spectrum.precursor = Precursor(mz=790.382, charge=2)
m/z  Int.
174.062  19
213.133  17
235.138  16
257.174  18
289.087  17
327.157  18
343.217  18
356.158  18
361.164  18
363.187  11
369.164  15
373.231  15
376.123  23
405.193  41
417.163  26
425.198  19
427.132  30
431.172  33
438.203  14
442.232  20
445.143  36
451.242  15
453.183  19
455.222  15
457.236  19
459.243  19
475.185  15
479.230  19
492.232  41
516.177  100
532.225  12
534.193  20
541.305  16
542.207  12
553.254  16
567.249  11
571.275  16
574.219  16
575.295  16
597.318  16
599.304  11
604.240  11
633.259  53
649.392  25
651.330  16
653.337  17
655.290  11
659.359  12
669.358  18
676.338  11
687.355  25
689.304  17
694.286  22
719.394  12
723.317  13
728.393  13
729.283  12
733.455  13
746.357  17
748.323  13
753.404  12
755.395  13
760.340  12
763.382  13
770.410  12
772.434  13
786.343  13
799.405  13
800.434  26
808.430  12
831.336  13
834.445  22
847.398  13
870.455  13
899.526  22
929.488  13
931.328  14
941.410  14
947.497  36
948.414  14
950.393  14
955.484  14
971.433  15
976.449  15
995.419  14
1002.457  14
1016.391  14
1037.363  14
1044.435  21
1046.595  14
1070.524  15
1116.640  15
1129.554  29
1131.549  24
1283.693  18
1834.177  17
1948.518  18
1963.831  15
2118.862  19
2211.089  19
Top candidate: (+42.01)-MDSSAVITQISKEE (prob. 0.99)
Formula: C65H110N16O27S
Monoisotopic mass: 1578.7447 Da
Cleavages seen: 9 of 13
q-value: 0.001
Protein match: Carboxy-terminal domain RNA polymerase II polypeptide A small phosphatase 1 (CTDSP1, Q9GZU7)
Neutral mass: 1578.749 Da
Order not fixed by the main ion series: S4-A5, Q9-I10, K12-E14
Fragment assignments: b1+ at 174.062; b2+ at 289.087; b3+ at 376.123; y3+ at 405.193; b4-H2O+ at 445.143; y4-NH3+ at 475.185; y4+ at 492.232; b5-H2O+ at 516.177; b5+ at 534.193; b6+ at 633.259; b7+ at 746.357; y7+ at 834.445; b8+ at 847.398; y8-H2O+ at 929.488; y8+ at 947.497; y9+ at 1046.595; b10-H2O+ at 1070.524

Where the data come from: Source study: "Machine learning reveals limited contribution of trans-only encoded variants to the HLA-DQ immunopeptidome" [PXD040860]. This sample is of Homo sapiens origin. The sample: run type: fraction series; strain: IHW09075; material: HLA-homozygous B lymphoblastoid cells; medium: RPMI with 15% fetal bovine serum and sodium pyruvate; extract: HLA-DQ-bound peptides (SPVL3 antibody affinity eluate); fraction: RP-HPLC fraction 23. The spectra come from peptides that were not subjected to protease digestion. Instrument | TripleTOF 5600.